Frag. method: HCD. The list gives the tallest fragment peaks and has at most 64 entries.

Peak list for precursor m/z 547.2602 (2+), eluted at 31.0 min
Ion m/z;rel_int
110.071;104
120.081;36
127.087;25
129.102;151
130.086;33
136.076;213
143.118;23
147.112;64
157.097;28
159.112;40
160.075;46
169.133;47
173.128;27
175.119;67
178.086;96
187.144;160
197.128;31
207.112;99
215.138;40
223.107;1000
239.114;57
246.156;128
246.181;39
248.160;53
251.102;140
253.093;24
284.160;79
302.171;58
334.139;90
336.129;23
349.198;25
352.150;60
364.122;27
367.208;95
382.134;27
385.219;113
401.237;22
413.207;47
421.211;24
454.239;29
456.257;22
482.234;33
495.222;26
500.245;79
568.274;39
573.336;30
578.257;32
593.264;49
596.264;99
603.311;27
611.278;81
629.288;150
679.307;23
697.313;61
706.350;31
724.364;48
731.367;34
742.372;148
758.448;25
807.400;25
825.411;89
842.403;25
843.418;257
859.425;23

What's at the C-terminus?
Residue: lysine (K).

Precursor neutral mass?
The neutral mass is 1092.506 Da, from (m/z − 1.00728) × 2.

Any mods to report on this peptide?
No modifications to list.

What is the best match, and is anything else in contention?
SYTLEDHTK
How sure: confident

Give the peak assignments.
imm(H) 110.071; y1-H2O 129.102; y1-NH3 130.086; imm(Y) 136.076; y1 147.112; int TL-CO 187.144; int TL-H2O 197.128; int TL 215.138; a2 223.107; int HT 239.114; y2 248.160; b2 251.102; int DH 253.093; b3-H2O 334.139; b3 352.150; int EDH-H2O 364.122; y3-H2O 367.208; int EDH 382.134; y3 385.219; y7-H2O++ 413.207; y4-H2O 482.234; int LEDH 495.222; y4 500.245; y5-H2O 611.278; y5 629.288; y6-H2O 724.364; y6 742.372; y7-H2O 825.411; y7 843.418

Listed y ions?
y1, y2, y3, y4, y5, y6 and y7.

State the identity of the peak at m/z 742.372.
The signal at m/z 742.372 corresponds to y6, namely the last 6 residues (LEDHTK), charge 1+.

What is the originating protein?
Kelch-like ECH-associated protein 1 (KEAP1, Q14145), residues 53 to 61.